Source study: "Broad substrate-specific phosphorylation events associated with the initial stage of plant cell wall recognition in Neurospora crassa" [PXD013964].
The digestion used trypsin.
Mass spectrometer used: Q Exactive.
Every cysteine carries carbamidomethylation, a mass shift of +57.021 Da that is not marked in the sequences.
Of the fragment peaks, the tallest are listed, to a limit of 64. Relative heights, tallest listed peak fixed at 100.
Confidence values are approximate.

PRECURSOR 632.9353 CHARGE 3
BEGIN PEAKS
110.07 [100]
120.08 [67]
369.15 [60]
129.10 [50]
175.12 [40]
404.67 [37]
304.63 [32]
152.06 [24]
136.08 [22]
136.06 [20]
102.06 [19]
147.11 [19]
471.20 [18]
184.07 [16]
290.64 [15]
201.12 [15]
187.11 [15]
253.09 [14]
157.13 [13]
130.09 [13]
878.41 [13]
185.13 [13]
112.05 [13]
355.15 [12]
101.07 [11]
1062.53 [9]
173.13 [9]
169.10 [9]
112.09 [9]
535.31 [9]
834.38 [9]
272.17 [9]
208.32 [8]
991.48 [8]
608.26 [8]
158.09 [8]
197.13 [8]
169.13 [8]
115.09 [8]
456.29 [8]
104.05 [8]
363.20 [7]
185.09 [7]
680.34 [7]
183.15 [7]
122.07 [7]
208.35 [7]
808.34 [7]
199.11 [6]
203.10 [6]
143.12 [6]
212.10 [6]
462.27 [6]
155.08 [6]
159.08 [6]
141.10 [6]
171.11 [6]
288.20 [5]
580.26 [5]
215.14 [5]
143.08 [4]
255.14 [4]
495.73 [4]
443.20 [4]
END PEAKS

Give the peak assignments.
y1 +R 175.12, y3 +TS 363.20, y4 +V 462.27, y6 +SM 680.34, b2 +HD 253.09, b4 +AF 471.20, b5 +H 608.26, b5(2+) 304.63, b6(2+) +E 369.15, b7 +A 808.34, b7(2+) 404.67, y1-NH3 158.09, y8-H3PO4 878.41, y9-H3PO4 991.48, y10-H3PO4 1062.53, b9-H3PO4(2+) 495.73, a4 443.20, a5 580.26, int AI-CO 157.13, int VT-CO 173.13, int AI 185.13, int VT 201.12, imm E 102.06, imm M 104.05, imm H 110.07, imm R-NH3 112.09, imm F 120.08

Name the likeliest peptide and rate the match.
1) HDAFHEAIS[+79.9663]ESMVTSR, probability 95%